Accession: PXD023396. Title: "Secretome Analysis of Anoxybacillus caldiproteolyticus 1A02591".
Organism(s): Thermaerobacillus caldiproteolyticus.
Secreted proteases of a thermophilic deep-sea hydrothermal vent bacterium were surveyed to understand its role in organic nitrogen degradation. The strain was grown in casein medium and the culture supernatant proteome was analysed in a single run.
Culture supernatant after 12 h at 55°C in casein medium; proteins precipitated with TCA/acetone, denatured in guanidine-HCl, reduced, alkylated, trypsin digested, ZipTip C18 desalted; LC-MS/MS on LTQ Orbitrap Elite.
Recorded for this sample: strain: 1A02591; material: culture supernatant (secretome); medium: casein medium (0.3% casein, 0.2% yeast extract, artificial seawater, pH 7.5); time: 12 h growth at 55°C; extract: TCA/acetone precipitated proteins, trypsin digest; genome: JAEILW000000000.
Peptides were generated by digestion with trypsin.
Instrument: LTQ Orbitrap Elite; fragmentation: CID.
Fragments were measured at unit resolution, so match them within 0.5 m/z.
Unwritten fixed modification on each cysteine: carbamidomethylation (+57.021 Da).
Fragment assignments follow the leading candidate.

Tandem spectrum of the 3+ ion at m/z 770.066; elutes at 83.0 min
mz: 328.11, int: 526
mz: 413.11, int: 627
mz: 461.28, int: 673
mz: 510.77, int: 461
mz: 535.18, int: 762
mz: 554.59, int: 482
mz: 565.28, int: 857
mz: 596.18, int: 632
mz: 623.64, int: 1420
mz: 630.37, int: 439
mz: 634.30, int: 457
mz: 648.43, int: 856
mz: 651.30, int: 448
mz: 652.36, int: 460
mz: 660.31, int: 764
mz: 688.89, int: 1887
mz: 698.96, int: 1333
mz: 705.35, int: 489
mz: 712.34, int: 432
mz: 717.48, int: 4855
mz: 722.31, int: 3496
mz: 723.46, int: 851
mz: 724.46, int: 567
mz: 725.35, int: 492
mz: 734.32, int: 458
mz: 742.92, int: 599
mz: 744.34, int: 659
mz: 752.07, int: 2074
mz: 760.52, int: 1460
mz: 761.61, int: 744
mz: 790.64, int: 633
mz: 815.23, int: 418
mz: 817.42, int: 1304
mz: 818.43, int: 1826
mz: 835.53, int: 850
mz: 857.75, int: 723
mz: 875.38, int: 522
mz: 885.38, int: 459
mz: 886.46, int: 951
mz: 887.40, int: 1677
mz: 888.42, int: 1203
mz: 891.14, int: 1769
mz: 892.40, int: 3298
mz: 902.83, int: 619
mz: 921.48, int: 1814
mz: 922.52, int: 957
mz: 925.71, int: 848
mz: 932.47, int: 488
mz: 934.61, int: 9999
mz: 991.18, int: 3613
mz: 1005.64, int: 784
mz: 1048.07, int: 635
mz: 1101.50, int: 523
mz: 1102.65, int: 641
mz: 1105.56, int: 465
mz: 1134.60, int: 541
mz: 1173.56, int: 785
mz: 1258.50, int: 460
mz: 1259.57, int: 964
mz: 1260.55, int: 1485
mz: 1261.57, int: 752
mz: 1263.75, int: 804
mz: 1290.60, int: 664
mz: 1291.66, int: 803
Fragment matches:
  934.61 y18^2
  717.48 y14^2
  991.18 y19^2
  688.89 y13^2
  921.48 y8
  891.14 y17^2
  623.64 y18^3
  698.96 y20^3
  817.42 y16^2
  922.52 y8 iso1
  565.28 y5-NH3
  925.71 y18-H2O^2
  1173.56 b12
  660.31 y12^2
  461.28 y8^2
  744.34 b7-H2O
  742.92 b15^2
  328.11 b3
  875.38 b8
Peptide candidates: {"VDIISM[+15.9949]SLGGPSDVPELHQAVK": 0.99}
Molecular formula: C100H166N26O34S
Calculated mass: 2307.1780 Da
Intensity explained: 47%
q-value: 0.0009